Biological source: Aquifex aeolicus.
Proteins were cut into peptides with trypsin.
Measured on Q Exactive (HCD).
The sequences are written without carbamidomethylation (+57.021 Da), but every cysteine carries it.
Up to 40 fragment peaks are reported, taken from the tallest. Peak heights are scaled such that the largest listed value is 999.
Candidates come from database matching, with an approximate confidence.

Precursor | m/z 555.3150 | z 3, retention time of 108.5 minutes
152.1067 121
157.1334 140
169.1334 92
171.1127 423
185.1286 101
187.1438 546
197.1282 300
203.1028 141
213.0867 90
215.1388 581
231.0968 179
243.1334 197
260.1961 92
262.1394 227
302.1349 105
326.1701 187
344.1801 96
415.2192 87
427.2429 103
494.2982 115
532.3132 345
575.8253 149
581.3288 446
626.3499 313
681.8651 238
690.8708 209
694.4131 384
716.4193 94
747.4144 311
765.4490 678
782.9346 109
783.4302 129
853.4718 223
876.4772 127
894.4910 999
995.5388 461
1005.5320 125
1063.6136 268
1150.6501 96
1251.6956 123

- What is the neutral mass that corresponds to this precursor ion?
  1662.923 Da, the result of (m/z minus 1.00728) times 3.

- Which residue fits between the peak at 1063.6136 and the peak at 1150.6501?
  The spacing of 87.0365 matches serine (S), whose residue mass is 87.0320.

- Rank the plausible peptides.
  - VALETSPIHEVLLDK, secure, 99%

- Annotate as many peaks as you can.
  171.1127	b2
262.1394	y2
326.1701	internal-LET-18
344.1801	internal-LET
415.2192	internal-ALET
427.2429	y7(2+)
532.3132	y9(2+)
575.8253	y10(2+)
626.3499	y11(2+)
681.8651	y12-18(2+)
690.8708	y12(2+)
716.4193	y6
747.4144	y13(2+)
782.9346	y14(2+)
783.4302	y14(2+) isotope
853.4718	y7
1063.6136	y9
1150.6501	y10
1251.6956	y11

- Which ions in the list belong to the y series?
  y2, y6, y7, y9, y10, y11, y12, y13 and y14.